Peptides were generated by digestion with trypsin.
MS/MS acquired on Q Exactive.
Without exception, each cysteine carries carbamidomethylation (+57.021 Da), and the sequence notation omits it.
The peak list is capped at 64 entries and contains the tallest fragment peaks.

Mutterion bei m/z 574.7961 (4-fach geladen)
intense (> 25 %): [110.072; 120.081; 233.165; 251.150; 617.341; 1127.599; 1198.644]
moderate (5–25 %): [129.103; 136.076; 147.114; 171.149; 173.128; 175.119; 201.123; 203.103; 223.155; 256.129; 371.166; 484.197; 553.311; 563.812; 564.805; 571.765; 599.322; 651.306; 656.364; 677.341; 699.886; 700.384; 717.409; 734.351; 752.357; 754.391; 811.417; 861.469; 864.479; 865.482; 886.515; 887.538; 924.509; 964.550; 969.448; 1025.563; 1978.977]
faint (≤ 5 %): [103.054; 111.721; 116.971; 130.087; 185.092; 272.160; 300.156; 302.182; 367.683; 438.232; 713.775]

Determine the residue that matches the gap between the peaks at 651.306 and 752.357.
Gap 101.051: threonine (T), residue mass 101.048.

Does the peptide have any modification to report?
No, none.

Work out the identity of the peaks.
{"y1": 175.119, "y5": 617.341, "y6": 754.391, "y7": 811.417, "y8": 924.509, "y9": 1025.563, "y10++": 563.812, "y11++": 599.322, "b2": 251.150, "b6": 651.306, "b7": 752.357, "b7-H2O": 734.351, "b7-H2O++": 367.683, "a2": 223.155, "internal-SL-CO": 173.128, "internal-PS": 185.092, "internal-SL": 201.123, "internal-TT": 203.103, "internal-SLA": 272.160, "immonium H": 110.072, "immonium F": 120.081}

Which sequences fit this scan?
HIPSSETFSLATTLGHPMTIR
Match probability: 90%

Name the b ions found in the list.
b2, b6 and b7.

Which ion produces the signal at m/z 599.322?
The peak at m/z 599.322 belongs to y11++, i.e. the last 11 residues (ATTLGHPMTIR), charge 2+.

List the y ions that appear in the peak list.
y1, y5, y6, y7, y8, y9, y10 and y11.